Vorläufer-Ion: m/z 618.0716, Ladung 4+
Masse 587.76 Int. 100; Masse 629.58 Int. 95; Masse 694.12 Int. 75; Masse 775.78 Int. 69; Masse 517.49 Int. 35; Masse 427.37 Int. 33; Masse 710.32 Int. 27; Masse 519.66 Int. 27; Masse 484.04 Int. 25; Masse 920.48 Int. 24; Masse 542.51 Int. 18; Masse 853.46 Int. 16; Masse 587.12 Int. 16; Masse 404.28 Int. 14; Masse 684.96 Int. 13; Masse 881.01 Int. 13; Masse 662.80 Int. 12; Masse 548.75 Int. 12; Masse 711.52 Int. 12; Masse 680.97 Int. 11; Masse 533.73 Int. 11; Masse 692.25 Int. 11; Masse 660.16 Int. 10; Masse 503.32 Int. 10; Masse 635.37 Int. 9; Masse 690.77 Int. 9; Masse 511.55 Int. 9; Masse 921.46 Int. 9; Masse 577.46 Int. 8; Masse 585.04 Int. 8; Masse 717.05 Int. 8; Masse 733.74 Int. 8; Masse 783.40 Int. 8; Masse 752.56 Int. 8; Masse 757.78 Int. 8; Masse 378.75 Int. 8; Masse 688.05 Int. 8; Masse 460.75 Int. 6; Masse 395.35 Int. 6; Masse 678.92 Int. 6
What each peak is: 378.75 -> y6^2; 853.46 -> y7; 427.37 -> y7^2; 484.04 -> y8^2; 629.58 -> y11^2; 694.12 -> y12^2; 775.78 -> y13^2; 517.49 -> y13^3; 587.76 -> y15^3; 733.74 -> y19^3; 710.32 -> b7; 404.28 -> b8^2; 920.48 -> b9; 460.75 -> b9^2; 542.51 -> b10^2; 635.37 -> b12^2; 717.05 -> b13^2; 752.56 -> b14^2; 692.25 -> b7-H2O; 711.52 -> b7 iso1; 921.46 -> b9 iso1
Peptide candidates:
1) DGVTHTVPIYEGYALPHAIM[Oxidation]RL	almost certain
Modified residues: oxidation on M20
Elemental formula: C112H173N29O32S
Calculated monoisotopic mass: 2468.2522 Da
Error: +2.1 ppm
Intensity explained: 75%
Backbone bonds with an ion: 11 of 21
Species: Schizosaccharomyces pombe
Precursor neutral mass: 2468.257 Da
Residues whose order the peaks leave open: D1-V3, T4-V7, H17-L22

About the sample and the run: The analysed material came from Schizosaccharomyces pombe OY26. Conditions of this sample: strain: oy26; material: whole cell lysate; extract: in-gel digest with AspN. The protease here was Asp-N. Spectra from LTQ Orbitrap Elite, fragmentation method CID. MS2 resolution: low (0.5 m/z tolerance).